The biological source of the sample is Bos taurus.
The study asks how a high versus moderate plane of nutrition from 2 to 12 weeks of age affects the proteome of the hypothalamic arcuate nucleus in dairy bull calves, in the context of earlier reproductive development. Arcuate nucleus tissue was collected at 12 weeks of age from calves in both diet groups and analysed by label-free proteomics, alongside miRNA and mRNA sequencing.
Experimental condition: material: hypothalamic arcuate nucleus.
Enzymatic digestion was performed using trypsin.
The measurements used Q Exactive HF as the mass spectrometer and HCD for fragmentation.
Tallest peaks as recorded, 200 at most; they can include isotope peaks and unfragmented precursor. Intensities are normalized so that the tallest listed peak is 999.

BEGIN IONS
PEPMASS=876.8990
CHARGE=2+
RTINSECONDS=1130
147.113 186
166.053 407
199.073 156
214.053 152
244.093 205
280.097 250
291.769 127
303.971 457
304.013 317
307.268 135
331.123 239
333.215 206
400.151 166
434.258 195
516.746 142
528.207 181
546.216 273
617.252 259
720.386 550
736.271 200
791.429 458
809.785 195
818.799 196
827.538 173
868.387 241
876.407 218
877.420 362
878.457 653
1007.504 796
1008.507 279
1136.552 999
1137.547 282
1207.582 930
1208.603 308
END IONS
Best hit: AGDSSQAEESAGTQTSVK
Assignment confidence: secure, 99%
Mods: none
Chemical formula: C68H113N21O33
Precursor error: +1.4 ppm
Intensity explained: 59%
Cleavages seen: 10 of 17
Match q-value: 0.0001
Source protein: Synemin (SYNM, E1BIS6)
Species: Bos taurus
Precursor neutral mass: 1751.783 Da
Stretches of unproven order: A1-D3, S5-Q6, E9-S10, G12-Q14, S16-V17
Identified fragments:
1136.552	y11
1207.582	y12
1007.504	y10
720.386	y7
791.429	y8
1137.547	y11 isotope
1008.507	y10 isotope
546.216	b6
617.252	b7
868.387	precursor-NH3^2+
331.123	b4
333.215	y3
244.093	b3
434.258	y4
147.113	y1
528.207	b6-H2O
400.151	b5-H2O